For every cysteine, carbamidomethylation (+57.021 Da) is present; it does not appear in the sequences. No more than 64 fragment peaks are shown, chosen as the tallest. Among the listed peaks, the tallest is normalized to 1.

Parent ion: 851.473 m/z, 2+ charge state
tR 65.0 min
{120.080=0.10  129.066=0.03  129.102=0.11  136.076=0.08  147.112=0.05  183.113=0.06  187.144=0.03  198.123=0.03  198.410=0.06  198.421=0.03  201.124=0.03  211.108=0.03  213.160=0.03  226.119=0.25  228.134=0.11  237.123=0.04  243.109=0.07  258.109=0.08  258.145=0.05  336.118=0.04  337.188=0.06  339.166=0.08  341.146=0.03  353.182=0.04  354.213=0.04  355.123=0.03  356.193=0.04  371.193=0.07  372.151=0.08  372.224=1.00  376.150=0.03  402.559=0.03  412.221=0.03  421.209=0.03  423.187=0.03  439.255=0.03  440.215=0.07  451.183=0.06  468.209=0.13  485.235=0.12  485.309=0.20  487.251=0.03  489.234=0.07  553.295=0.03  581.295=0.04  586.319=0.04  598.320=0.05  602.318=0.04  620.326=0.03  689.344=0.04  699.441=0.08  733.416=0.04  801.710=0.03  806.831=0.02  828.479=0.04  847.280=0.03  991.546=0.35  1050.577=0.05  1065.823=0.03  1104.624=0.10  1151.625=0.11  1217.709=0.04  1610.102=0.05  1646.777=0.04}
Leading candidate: LNQELIYETLLPQK (prob. 0.99)
Modified residues: none; Calculated monoisotopic mass: 1700.9349 Da; Matched intensity: 69%; Bond coverage: 10 of 13; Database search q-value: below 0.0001; Residues the ladder does not order: L1-N2, T9-L10, P12-Q13
Assignments:
y(1)	147.112
y(3)	372.224
y(4)	485.309
y(6)	699.441
y(7)	828.479
y(8)	991.546
y(9)	1104.624
y(10)	1217.709
b(2)	228.134
b(3)	356.193
b(4)	485.235
b(5)	598.320
y(1)-18	129.102
y(2)-17	258.145
y(3)-18	354.213
b(2)-17	211.108
b(3)-17	339.166
b(4)-17	468.209
b(5)-17	581.295
int. PQ-28	198.123
int. PQ	226.119
int. NQ	243.109
int. QE	258.109
int. QEL-18	353.182
int. QEL	371.193
int. NQE	372.151
imm Y	136.076

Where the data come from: This sample is of Schistosoma mansoni origin. Recorded for this sample: material: esophageal fragment; time: adult, 45 days after mouse infection. Digestion protease: trypsin.